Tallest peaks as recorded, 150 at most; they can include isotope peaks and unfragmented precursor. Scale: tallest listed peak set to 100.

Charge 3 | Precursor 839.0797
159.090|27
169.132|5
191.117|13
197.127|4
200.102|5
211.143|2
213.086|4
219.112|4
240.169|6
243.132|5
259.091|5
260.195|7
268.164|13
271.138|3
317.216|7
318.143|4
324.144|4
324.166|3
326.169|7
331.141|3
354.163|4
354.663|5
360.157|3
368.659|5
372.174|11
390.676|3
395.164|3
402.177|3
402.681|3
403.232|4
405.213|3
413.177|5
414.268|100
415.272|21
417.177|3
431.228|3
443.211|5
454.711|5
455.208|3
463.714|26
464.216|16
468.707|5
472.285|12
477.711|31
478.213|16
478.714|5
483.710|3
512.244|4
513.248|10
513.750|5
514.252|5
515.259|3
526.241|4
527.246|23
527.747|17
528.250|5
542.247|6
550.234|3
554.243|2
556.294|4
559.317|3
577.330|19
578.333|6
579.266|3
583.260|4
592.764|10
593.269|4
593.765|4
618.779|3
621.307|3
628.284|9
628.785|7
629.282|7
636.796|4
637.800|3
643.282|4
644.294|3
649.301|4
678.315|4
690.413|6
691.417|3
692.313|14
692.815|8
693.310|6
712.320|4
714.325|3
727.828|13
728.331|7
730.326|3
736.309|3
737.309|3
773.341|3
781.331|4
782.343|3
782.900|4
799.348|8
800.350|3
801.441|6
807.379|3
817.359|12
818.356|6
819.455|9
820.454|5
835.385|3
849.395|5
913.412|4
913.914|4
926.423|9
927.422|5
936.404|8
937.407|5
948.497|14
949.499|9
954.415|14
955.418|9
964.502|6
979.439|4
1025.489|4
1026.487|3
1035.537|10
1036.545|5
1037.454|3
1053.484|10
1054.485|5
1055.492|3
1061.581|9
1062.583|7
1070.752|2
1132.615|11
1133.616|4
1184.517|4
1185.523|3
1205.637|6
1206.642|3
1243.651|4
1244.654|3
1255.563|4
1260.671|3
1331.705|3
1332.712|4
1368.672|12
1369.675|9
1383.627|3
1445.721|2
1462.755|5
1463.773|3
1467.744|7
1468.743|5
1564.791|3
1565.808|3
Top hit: AFWHSTSHVMAQALEELYPGIK
Certainty: near certain
Modified residues: none
Formula: C116H171N29O32S
Theoretical neutral mass: 2514.2366 Da
Mass error: -7.7 ppm
Explained intensity: 70%
Cleavages seen: 17 of 21
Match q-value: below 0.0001
Protein match: Threonine--tRNA ligase (thrS, A5FP01)
Species: Flavobacterium johnsoniae
Measured neutral mass: 2514.217 Da
Residues the ladder does not order: A1-F2, W3-H4, S5-T6, I21-K22
Ion assignments:
159.090,imm W
191.117,a2
200.102,int AQ
219.112,b2
243.132,int LE
259.091,int EE
260.195,y2
268.164,int PGI
271.138,int AQA
317.216,y3
318.143,int YPG
324.144,int WH
324.166,int SHV
331.141,int MAQ
354.163,int LEE-H2O
372.174,int LEE
402.177,int MAQA
413.177,int HSTS
414.268,y4
415.272,y4 M+1
431.228,int LYPG
443.211,int ALEE
468.707,b8-H2O++
477.711,b8++
478.213,b8++ M+1
478.714,b8++ M+2
514.252,a4
515.259,a4 M+1
527.246,b9++
527.747,b9++ M+1
528.250,b9++ M+2
542.247,b4
577.330,y5
578.333,y5 M+1
592.764,b10++
593.269,b10++ M+1
628.284,b11++
628.785,b11++ M+1
629.282,b11++ M+2
690.413,y6
691.417,y6 M+1
692.313,b12++
692.815,b12++ M+1
693.310,b12++ M+2
712.320,b6-H2O
727.828,b13++
728.331,b13++ M+1
730.326,b6
799.348,b7-H2O
800.350,b7-H2O M+1
801.441,y7-H2O
817.359,b7
818.356,b7 M+1
819.455,y7
820.454,y7 M+1
913.412,b16++
913.914,b16++ M+1
926.423,a8
927.422,a8 M+1
936.404,b8-H2O
937.407,b8-H2O M+1
948.497,y8
949.499,y8 M+1
954.415,b8
955.418,b8 M+1
1025.489,a9
1026.487,a9 M+1
1053.484,b9
1054.485,b9 M+1
1055.492,b9 M+2
1061.581,y9
1062.583,y9 M+1
1132.615,y10
1133.616,y10 M+1
1184.517,b10
1185.523,b10 M+1
1243.651,y11-NH3
1244.654,y11-NH3 M+1
1255.563,b11
1260.671,y11
1331.705,y12
1332.712,y12 M+1
1383.627,b12
1445.721,y13-NH3
1462.755,y13

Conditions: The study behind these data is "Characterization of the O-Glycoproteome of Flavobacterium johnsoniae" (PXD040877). The analysed material came from Flavobacterium johnsoniae UW101. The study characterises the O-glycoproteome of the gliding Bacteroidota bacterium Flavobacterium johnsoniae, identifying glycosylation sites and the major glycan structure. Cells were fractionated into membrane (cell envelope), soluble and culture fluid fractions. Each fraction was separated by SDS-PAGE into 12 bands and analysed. Conditions of this sample: strain: UW101; material: soluble fraction; extract: SDS-PAGE gel bands, trypsin digest. Proteins were digested with trypsin. MS instrument: Orbitrap Fusion Lumos.